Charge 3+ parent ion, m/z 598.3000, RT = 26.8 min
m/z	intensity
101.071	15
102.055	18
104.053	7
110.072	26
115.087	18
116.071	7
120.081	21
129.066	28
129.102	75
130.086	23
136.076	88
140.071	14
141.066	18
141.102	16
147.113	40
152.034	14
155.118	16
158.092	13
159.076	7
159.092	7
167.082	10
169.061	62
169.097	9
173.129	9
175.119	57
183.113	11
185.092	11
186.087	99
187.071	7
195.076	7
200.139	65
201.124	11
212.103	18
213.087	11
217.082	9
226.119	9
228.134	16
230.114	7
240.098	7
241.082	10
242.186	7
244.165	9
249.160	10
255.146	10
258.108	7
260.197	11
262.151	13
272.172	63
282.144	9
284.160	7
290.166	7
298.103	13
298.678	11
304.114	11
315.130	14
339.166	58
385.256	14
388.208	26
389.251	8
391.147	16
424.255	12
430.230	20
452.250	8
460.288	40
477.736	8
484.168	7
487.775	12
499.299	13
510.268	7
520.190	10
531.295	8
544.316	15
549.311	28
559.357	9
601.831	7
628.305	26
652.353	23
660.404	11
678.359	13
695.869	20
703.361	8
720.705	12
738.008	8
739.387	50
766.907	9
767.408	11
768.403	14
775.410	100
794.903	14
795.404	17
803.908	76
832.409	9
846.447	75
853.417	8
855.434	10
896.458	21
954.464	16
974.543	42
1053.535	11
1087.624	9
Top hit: GQESSTDIKAPEGFAVR via the M+1 peak, probable
Formula: C76H122N22O28
Calculated mass: 1790.8799 Da
Intensity explained: 42%
From protein: Complement C1r subcomponent-like protein (C1RL, Q9NZP8)
Position in protein: 64-80
Species: Homo sapiens
Measured neutral mass: 1791.878 Da (M+1 peak)
Order not fixed by the main ion series: G1-Q2, G13-V16
Peak annotations:
imm. Q	101.071
imm. E	102.055
imm. F	120.081
a2	158.092
b2-17	169.061
y1	175.119
b2	186.087
b3-17	298.103
ESS internal	304.114
b3	315.130
y7(2+)	388.208
SSTD internal	391.147
y9(2+)	487.775
y10(2+)	544.316
y5	549.311
y11(2+)	601.831
y12(2+)	652.353
y6	678.359
y13(2+)	695.869
y14(2+)	739.387
y7	775.410
y15-18(2+)	794.903
y15-18(2+)+i	795.404
y15(2+)	803.908
y8	846.447
y9	974.543
y10	1087.624

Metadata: The sample comes from Homo sapiens. The sample: material: blood plasma; clinical group: obesity; extract: undepleted plasma digest. The protease here was trypsin. Acquired with HCD fragmentation.